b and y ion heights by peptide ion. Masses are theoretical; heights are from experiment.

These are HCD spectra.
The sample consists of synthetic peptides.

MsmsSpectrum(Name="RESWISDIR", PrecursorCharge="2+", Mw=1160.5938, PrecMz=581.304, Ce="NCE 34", moz=np.array([175.119, 286.151, 288.203, 373.183, 490.262, 559.262, 603.346, 672.346, 759.378, 789.425, 874.405, 876.457, 987.489, 1005.500]), h=np.array([19, 1, 100, 1, 1, 3, 1, 2, 2, 1, 77, 3, 3, 4]), annotation=["y1", "b2", "y2", "b3", "y4", "b4", "y5", "b5", "b6", "y6", "b7", "y7", "b8", "y8"])

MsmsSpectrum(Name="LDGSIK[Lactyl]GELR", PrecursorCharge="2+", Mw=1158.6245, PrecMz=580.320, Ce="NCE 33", moz=np.array([175.119, 229.118, 286.140, 288.203, 337.695, 373.172, 394.237, 417.246, 436.722, 474.267, 674.383, 787.467, 872.436, 874.499, 931.521, 1046.548]), h=np.array([26, 33, 10, 30, 6, 11, 8, 4, 5, 83, 100, 50, 6, 19, 97, 76]), annotation=["y1", "b2", "b3", "y2", "y5++", "b4", "y6++", "y3", "b8++", "y4", "y5", "y6", "b8", "y7", "y8", "y9"])

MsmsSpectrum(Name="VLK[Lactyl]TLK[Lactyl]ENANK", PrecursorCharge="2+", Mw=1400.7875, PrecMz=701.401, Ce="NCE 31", moz=np.array([147.113, 213.160, 261.156, 314.207, 332.193, 413.276, 444.743, 446.236, 514.324, 571.327, 575.278, 595.325, 627.408, 651.867, 775.394, 827.524, 888.479, 956.566, 989.526, 1141.646, 1189.642, 1255.689, 1302.726]), h=np.array([19, 28, 15, 21, 12, 44, 4, 20, 9, 3, 34, 17, 2, 6, 39, 2, 45, 1, 100, 1, 46, 1, 3]), annotation=["y1", "b2", "y2", "b5++", "y3", "b3", "y7++", "y4", "b4", "b9++", "y5", "y9++", "b5", "y10++", "y6", "b6", "y7", "b7", "y8", "b9", "y9", "b10", "y10"])

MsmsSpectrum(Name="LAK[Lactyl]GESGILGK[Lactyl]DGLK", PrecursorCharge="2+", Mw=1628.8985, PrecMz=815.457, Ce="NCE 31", moz=np.array([147.113, 185.128, 260.197, 317.218, 358.185, 385.245, 432.245, 442.266, 530.306, 571.309, 632.361, 658.341, 685.862, 689.383, 715.362, 723.396, 742.404, 758.914, 802.467, 828.446, 915.551, 941.530, 972.572, 998.552, 1059.604, 1188.647, 1198.668, 1245.668, 1445.785, 1516.822]), h=np.array([25, 20, 3, 32, 3, 70, 32, 13, 1, 5, 11, 5, 1, 90, 6, 26, 1, 2, 61, 8, 14, 1, 42, 1, 70, 21, 1, 100, 12, 3]), annotation=["y1", "b2", "y2", "y3", "b7++", "b3", "y4", "b4", "y10++", "b5", "y5", "b6", "b13++", "y6", "b7", "y13++", "b14++", "y14++", "y7", "b8", "y8", "b9", "y9", "b10", "y10", "y11", "b11", "y12", "y13", "y14"])

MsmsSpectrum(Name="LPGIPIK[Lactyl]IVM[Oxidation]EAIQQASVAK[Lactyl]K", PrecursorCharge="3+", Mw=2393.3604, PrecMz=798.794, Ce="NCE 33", moz=np.array([147.113, 211.144, 268.166, 347.229, 381.250, 396.255, 418.266, 452.797, 502.331, 517.334, 575.849, 591.386, 604.366, 640.370, 675.404, 791.503, 803.462, 904.587, 931.521, 1003.655, 1044.605, 1350.770]), h=np.array([64, 64, 80, 77, 75, 23, 100, 28, 40, 26, 51, 32, 76, 20, 65, 61, 42, 80, 74, 65, 59, 22]), annotation=["y1", "b2", "b3", "y2", "b4", "b7++", "y3", "b8++", "b9++", "y4", "b10++", "b6", "y5", "b11++", "y6", "b7", "y7", "b8", "y8", "b9", "y9", "b12"])

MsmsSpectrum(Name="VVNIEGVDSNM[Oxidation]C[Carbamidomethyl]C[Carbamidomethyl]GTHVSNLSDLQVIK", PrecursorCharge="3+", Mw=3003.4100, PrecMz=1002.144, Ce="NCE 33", moz=np.array([147.113, 260.197, 555.314, 715.435, 802.467, 1029.594]), h=np.array([49, 29, 22, 25, 100, 32]), annotation=["y1", "y2", "b5", "y6", "y7", "y9"])

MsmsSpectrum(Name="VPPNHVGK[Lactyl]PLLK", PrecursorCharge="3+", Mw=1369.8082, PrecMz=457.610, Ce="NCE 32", moz=np.array([147.113, 187.144, 197.128, 235.670, 260.197, 273.145, 373.281, 413.773, 470.334, 482.303, 539.324, 556.317, 587.851, 636.377, 644.352, 670.450, 727.471, 826.540, 963.599, 1077.641]), h=np.array([100, 5, 29, 1, 38, 11, 2, 4, 10, 12, 6, 1, 47, 50, 10, 4, 35, 13, 2, 2]), annotation=["y1", "y3++", "b2", "y4++", "y2", "b5++", "y3", "y7++", "y4", "y8++", "y9++", "b10++", "y10++", "y11++", "b6", "y5", "y6", "y7", "y8", "y9"])

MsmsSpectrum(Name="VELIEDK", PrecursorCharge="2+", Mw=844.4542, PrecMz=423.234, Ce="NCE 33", moz=np.array([147.113, 229.118, 262.140, 342.202, 391.182, 504.266, 617.350, 746.393]), h=np.array([52, 97, 100, 5, 73, 58, 87, 47]), annotation=["y1", "b2", "y2", "b3", "y3", "y4", "y5", "y6"])

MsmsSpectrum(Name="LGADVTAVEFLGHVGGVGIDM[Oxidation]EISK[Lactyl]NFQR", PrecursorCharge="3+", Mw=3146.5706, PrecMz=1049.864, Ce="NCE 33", moz=np.array([171.113, 175.119, 242.150, 303.178, 357.177, 450.246, 456.245, 557.293, 564.289, 628.330, 727.398, 764.405, 851.437, 856.441, 954.497, 964.521, 987.989, 1003.509, 1016.499, 1073.042, 1093.564, 1146.576, 1211.097, 1240.599, 1260.631, 1292.652, 1296.150, 1346.674, 1355.626, 1409.742, 1466.764, 1517.751, 1525.732, 1624.800, 1738.843]), h=np.array([59, 34, 28, 10, 100, 15, 20, 14, 36, 13, 9, 23, 82, 12, 19, 39, 10, 5, 12, 7, 24, 15, 16, 26, 17, 18, 15, 17, 21, 6, 7, 5, 27, 6, 31]), annotation=["b2", "y1", "b3", "y2", "b4", "y3", "b5", "b6", "y4", "b7", "b8", "y5", "y6", "b9", "b20++", "y7", "y17++", "b10", "y18++", "y19++", "y8", "y20++", "y21++", "y9", "y22++", "b25++", "y23++", "y24++", "y10", "b14", "b15", "y28++", "y12", "y13", "y15"])

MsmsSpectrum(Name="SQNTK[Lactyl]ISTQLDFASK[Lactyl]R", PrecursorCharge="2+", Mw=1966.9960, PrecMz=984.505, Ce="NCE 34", moz=np.array([175.119, 216.098, 330.141, 375.235, 431.188, 462.267, 533.304, 631.305, 680.373, 744.389, 795.400, 908.484, 1036.542, 1137.590, 1224.622, 1337.706, 1537.822, 1638.870, 1752.913]), h=np.array([13, 28, 7, 4, 10, 11, 10, 8, 30, 3, 15, 18, 14, 22, 100, 53, 14, 7, 5]), annotation=["y1", "b2", "b3", "y2", "b4", "y3", "y4", "b5", "y5", "b6", "y6", "y7", "y8", "y9", "y10", "y11", "y12", "y13", "y14"])

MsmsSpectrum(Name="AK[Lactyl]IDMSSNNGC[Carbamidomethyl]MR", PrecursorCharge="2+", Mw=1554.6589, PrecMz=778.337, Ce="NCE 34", moz=np.array([175.119, 272.160, 385.245, 500.271, 718.344]), h=np.array([21, 100, 13, 7, 8]), annotation=["y1", "b2", "b3", "b4", "b6"])